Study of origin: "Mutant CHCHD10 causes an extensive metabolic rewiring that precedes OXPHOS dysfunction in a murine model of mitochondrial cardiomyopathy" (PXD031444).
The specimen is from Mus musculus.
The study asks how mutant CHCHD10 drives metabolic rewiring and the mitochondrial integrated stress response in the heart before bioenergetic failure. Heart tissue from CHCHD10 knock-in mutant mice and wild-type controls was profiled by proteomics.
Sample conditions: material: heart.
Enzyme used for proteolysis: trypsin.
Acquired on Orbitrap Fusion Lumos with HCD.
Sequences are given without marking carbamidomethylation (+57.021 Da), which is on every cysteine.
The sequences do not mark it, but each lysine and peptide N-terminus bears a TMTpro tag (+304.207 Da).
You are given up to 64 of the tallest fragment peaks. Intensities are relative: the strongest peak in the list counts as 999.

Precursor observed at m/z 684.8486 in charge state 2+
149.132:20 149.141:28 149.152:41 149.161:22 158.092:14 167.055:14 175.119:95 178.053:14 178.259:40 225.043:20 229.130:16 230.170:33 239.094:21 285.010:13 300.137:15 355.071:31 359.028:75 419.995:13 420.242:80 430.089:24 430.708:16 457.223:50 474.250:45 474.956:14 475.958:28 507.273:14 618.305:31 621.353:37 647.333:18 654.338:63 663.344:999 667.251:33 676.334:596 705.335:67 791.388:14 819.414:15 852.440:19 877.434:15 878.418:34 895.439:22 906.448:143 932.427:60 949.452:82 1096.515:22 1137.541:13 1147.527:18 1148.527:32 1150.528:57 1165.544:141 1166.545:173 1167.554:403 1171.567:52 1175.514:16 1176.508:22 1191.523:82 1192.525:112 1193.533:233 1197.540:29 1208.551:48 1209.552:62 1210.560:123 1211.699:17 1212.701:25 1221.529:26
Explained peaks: 158.092 [y1-NH3], 175.119 [y1], 229.130 [y2-NH3], 300.137 [internal PMA], 420.242 [b1], 457.223 [y4-NH3], 474.250 [y4], 507.273 [b2], 618.305 [y6], 647.333 [b3-NH3], 676.334 [p-NH3 2+], 705.335 [y7], 791.388 [b5-NH3], 877.434 [b6-H2O], 878.418 [b6-NH3], 895.439 [b6], 932.427 [y9-NH3], 949.452 [y9]
Matches:
1) DSR(cit)SGSPMAR (prob. 70%)
Precursor neutral mass: 1367.683 Da